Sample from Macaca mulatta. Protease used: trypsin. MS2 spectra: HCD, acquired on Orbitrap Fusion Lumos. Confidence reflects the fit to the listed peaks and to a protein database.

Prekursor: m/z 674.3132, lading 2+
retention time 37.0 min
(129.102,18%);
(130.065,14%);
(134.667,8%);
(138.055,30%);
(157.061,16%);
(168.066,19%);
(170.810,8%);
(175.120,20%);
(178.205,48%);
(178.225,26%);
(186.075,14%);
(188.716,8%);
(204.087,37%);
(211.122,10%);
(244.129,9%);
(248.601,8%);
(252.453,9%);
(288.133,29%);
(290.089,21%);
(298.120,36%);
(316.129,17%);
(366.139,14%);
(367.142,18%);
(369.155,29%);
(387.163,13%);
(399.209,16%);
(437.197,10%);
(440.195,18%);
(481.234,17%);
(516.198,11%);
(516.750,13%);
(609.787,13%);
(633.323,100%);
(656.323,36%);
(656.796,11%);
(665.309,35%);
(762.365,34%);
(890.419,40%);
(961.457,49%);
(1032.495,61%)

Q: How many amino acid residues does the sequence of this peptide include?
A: Number of residues: 11.

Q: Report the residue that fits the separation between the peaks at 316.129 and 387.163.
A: A residue mass of 71.037, that of alanine (A), matches the observed gap of 71.034.

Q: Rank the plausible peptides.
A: EWAAQEPHSHR
How sure: high

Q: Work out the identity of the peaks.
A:
  175.120 y1
  288.133 a2
  298.120 b2-H2O
  316.129 b2
  369.155 b3-H2O
  387.163 b3
  399.209 y3
  437.197 y7-NH3^2+
  440.195 b4-H2O
  481.234 y8^2+
  516.750 y9^2+
  609.787 y10^2+
  633.323 y5
  665.309 parent-H2O^2+
  762.365 y6
  890.419 y7
  961.457 y8
  1032.495 y9

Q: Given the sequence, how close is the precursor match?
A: Referenced to the computed m/z of 674.3131, the error is +0.2 ppm.

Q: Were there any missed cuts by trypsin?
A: No, none.

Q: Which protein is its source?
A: Plasminogen (PLG, P12545), residues 504 to 514.